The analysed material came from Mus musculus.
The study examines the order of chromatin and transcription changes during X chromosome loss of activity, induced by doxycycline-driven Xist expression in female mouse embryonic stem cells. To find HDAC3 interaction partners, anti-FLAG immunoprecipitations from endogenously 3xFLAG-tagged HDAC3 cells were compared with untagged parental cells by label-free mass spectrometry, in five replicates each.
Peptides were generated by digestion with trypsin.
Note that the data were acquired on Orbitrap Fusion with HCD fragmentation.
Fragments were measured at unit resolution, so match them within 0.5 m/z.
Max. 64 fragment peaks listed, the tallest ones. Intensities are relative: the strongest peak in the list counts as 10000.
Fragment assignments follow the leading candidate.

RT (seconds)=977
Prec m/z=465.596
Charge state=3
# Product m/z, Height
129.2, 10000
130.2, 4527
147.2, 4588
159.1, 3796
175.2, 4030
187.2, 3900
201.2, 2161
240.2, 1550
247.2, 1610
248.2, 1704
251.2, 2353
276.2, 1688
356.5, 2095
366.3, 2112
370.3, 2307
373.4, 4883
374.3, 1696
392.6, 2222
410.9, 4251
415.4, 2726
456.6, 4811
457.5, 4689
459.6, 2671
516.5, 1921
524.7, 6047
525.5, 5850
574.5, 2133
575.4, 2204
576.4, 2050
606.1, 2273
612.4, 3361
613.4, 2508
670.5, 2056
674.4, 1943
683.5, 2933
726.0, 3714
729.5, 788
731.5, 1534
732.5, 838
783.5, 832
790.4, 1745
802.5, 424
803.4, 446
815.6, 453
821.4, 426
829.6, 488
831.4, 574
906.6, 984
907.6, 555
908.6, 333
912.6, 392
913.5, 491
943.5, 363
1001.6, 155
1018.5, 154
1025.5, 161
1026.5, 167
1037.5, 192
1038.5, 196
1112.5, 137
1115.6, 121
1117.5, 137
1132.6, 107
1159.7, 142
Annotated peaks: 147.2: y1 +K, 248.2: y2 +T, 575.4: y5 +LDV, 783.5: y7 +AH, 392.6: y7++, 912.6: y8 +E, 456.6: y8++, 366.3: y10+++ +AL, 370.3: b4, 612.4: b6 +LE, 683.5: b7 +A, 410.9: b8++ +H, 524.7: b10++ +LD, 574.5: b11++ +V, 802.5: b8-H2O, 803.4: b8-NH3, 129.2: a1 or y1-H2O
Possible identities: {"RAAALEAHLDVTK": 0.99}
PTMs: none | Molecular formula: C60H103N19O19 | Share of listed intensity explained: 39% | Source protein: Nuclear speckle splicing regulatory protein 1 (Nsrp1, Q5NCR9) | Organism: Mus musculus | Observed mass: 1393.766 Da | Order taken from the database: R1-A3, L9-D10